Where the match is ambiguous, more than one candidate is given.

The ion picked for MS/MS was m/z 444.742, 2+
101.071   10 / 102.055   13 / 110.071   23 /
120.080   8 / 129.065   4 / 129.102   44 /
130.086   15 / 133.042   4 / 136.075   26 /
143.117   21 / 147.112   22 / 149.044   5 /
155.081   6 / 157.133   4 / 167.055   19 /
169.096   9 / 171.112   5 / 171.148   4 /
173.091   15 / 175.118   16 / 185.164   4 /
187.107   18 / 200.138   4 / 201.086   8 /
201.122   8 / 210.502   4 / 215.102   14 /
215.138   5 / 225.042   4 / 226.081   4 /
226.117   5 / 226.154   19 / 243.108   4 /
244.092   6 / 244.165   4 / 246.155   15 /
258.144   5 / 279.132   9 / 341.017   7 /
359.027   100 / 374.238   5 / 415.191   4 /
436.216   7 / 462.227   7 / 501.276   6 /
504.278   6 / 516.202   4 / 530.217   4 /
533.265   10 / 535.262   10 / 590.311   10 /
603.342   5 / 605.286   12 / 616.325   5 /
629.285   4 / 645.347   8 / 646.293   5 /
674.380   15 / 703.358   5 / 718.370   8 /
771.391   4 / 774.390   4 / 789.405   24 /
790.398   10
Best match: VDATQNIK
Probability: 99%
Could also be: none found
Mods: none
Chemical formula: C37H65N11O14
Monoisotopic mass: 887.4712 Da
Explained intensity: 26%
Bonds covered: 6 of 7
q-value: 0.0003
Fragment ions:
147.112  y1
374.238  y3
603.342  y5
674.380  y6
789.405  y7
215.102  b2
629.285  b6
129.102  y1-H2O
130.086  y1-NH3
771.391  y7-H2O
187.107  a2
258.144  a3
101.071  Imm-Q

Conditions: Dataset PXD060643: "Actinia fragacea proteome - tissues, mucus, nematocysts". Sample origin: Actinia fragacea. Sample details: extract: SDT buffer protein extract, trypsin digest. The protease used was trypsin. Note that the data were acquired on Q Exactive HF with HCD fragmentation.